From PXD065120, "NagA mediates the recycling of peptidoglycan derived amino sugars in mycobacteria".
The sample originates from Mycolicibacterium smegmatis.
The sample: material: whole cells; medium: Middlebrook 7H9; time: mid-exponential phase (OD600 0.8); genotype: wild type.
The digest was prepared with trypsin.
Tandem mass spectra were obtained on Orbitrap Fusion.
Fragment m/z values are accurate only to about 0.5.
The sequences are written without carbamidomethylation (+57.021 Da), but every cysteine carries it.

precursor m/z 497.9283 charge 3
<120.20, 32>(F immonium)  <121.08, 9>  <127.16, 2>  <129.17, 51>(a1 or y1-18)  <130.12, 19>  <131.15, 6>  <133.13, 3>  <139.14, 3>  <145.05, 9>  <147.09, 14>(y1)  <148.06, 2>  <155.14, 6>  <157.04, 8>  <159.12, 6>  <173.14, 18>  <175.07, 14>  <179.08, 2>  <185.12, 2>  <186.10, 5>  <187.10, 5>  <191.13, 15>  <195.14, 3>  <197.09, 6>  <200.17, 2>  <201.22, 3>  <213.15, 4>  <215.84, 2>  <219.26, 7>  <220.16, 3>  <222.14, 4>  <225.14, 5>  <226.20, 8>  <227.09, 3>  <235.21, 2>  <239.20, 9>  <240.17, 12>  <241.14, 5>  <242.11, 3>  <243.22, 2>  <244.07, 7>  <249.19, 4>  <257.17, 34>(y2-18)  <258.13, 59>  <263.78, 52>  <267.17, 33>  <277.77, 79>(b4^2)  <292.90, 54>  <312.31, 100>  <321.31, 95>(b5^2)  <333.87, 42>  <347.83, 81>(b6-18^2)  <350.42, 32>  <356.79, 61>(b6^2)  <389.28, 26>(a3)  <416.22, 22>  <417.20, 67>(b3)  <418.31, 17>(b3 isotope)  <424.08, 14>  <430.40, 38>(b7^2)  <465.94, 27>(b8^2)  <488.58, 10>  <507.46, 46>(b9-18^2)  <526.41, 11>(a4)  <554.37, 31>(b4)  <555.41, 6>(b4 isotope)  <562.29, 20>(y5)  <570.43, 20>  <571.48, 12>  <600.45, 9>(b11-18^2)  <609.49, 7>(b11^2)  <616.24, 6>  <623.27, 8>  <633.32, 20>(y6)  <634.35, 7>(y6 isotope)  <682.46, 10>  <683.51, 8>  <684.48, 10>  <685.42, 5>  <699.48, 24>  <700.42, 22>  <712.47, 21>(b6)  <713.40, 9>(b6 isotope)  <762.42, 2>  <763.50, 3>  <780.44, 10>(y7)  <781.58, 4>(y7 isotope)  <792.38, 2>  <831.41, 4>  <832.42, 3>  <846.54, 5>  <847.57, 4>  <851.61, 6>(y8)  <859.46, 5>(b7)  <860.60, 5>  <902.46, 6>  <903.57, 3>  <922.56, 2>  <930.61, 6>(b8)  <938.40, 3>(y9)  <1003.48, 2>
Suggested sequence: RLFHSAFATADQK
Chance of being right: 99%
Modified residues: none
Chemical formula: C67H102N20O19
Calculated monoisotopic mass: 1490.7630 Da
Matched intensity: 51%
Bond coverage: 8 of 12
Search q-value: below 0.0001
Taxon: Mycolicibacterium smegmatis
Measured neutral mass: 1490.763 Da
Order not fixed by the main ion series: R1-F3, T9-D11